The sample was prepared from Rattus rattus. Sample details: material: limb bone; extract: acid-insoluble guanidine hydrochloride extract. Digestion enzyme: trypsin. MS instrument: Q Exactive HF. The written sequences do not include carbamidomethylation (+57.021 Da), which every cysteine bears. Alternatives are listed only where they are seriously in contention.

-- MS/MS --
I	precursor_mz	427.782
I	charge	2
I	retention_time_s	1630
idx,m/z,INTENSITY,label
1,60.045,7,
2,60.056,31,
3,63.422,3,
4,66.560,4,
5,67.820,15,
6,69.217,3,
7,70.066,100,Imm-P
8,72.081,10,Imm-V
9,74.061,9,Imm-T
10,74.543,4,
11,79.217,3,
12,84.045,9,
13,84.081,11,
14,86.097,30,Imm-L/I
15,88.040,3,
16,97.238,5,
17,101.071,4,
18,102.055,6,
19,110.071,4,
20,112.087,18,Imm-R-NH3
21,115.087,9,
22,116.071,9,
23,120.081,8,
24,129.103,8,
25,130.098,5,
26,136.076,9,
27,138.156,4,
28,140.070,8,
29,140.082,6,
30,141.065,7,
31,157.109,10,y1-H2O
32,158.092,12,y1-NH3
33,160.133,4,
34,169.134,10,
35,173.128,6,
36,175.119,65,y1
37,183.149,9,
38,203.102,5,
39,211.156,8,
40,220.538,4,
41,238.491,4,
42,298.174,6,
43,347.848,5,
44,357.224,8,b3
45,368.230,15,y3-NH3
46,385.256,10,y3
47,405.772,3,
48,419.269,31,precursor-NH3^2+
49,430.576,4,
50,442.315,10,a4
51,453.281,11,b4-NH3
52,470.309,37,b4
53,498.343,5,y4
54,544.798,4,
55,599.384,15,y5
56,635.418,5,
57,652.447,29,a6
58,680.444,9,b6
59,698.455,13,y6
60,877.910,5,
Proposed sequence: RVTIPLR
Assignment confidence: secure
Molecular formula: C38H71N13O9; Calculated mass: 853.5498 Da; Bond coverage: 5 of 6; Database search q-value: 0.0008; Protein: Carboxypeptidase Z (Cpz, O54858)